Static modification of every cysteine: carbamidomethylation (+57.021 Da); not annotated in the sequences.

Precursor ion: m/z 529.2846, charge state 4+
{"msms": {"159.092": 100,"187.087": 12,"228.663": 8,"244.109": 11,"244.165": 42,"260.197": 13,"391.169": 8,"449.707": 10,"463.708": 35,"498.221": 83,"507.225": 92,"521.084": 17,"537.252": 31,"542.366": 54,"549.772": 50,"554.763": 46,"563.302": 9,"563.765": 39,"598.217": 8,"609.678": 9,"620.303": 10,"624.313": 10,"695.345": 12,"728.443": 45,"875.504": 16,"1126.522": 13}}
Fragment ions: [(159.092, "immonium W"), (507.225, "b9++"), (498.221, "b9-H2O++"), (542.366, "y5"), (554.763, "b10-H2O++"), (728.443, "y6"), (244.165, "y2"), (563.765, "b10++"), (463.708, "b8++"), (537.252, "b5"), (875.504, "y7"), (1126.522, "b10"), (244.109, "internal-WG"), (620.303, "b11++")]
Plausible peptides:
1. DGARHPYESLIFWGLKPK, 0.90
Chemical formula: C100H148N26O25 | Theoretical neutral mass: 2113.1109 Da | Precursor mass error: -0.8 ppm | Matched intensity: 79% | Bond coverage: 8 of 17 | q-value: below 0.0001 | From protein: Methyltransferase (CCNA_02340, A0A0H3CA74) | Location: 46-63 | Stretches of unproven order: D1-H5, P6-E8, G14-K16, P17-K18

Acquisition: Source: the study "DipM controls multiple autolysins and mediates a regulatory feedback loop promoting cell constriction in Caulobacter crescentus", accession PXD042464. Origin (species): Caulobacter vibrioides. Protein cleavage by trypsin. The measurements used Q Exactive Plus as the mass spectrometer and HCD for fragmentation.